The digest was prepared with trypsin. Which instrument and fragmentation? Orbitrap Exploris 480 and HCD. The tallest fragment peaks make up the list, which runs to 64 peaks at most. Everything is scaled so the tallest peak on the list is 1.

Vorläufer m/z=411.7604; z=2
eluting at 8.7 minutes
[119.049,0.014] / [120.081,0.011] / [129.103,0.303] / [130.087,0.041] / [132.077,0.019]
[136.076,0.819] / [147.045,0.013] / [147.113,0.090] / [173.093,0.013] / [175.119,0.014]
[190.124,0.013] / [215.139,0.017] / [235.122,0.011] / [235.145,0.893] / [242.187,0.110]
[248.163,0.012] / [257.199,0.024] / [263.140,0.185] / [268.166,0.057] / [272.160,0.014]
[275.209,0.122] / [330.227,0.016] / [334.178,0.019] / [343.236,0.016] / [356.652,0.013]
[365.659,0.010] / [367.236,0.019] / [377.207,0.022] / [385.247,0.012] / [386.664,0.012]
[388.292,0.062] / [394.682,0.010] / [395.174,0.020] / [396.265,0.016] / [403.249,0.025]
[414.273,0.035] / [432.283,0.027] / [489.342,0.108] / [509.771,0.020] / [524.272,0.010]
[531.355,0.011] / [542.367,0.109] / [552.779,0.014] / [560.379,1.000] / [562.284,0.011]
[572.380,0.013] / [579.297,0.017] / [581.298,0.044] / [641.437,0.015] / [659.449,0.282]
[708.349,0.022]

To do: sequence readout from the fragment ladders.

A neutral mass of 821.506 Da follows from the precursor at m/z 411.7604 with charge 2+.

y ladder as read from the C-terminus, with water plus a proton (19.018) as the base:
y1 147.113: +128.095 = K
y2 275.209: +128.096 = K
y3 388.292: +113.083 = L/I
y4 489.342: +101.050 = T
y5 560.379: +71.037 = A
y6 659.449: +99.070 = V
Between the last y ion and the whole peptide (MH+): 163.06 = Y

b series, N-terminal residue first, counted from a proton (1.007):
b2 263.140: +262.133 = perhaps V + Y (order unknown)
b3 334.178: +71.038 = A

The sequence assigned to this spectrum is YVATLKK, and its computed mass is 821.501 Da. Telling L from I takes more than these masses.

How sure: almost certain, 99%
Fragment annotation: 147.11 (y1), 275.21 (y2), 388.29 (y3), 489.34 (y4), 560.38 (y5), 659.45 (y6), 330.23 (y6 2+), 263.14 (b2), 334.18 (b3), 129.10 (y1-H2O), 130.09 (y1-NH3), 257.20 (y2-H2O), 542.37 (y5-H2O), 641.44 (y6-H2O), 235.15 (a2), 403.25 (p-NH3 2+), 173.09 (int(AT)), 215.14 (int(TL)), 242.19 (int(LK)), 272.16 (int(VAT)), 343.24 (int(TLK)), 385.25 (int(VATL)), 414.27 (int(ATLK)), 136.08 (imm(Y))